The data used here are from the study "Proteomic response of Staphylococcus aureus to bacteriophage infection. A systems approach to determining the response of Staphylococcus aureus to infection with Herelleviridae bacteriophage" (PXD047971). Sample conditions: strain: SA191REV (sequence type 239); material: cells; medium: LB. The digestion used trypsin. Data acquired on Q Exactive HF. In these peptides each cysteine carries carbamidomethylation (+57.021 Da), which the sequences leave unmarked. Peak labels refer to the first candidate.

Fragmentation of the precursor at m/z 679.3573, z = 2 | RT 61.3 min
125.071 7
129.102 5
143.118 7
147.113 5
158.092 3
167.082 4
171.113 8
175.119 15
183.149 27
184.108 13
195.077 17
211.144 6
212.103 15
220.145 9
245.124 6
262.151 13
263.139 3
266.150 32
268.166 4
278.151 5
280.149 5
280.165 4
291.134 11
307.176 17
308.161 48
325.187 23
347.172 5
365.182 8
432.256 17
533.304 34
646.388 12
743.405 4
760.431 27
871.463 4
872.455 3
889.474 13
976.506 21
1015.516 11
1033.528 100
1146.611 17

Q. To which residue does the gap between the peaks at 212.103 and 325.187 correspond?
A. Here the gap is 113.084, a match for leucine or isoleucine (L/I) with its residue mass of 113.084.

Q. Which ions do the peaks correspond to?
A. 175.119 y1, 262.151 y2, 432.256 y4, 533.304 y5, 646.388 y6, 760.431 y7, 889.474 y8, 976.506 y9, 1033.528 y10, 1146.611 y11, 212.103 b2, 325.187 b3, 158.092 y1-17, 245.124 y2-17, 743.405 y7-17, 871.463 y8-18, 872.455 y8-17, 1015.516 y10-18, 195.077 b2-17, 307.176 b3-18, 308.161 b3-17, 365.182 b4-17, 184.108 a2, 143.118 IG-28 internal, 171.113 IG internal, 183.149 PI-28 internal, 211.144 PI internal, 268.166 PIG internal

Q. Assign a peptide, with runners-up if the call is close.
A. NPIGSENITGISR, probability 99%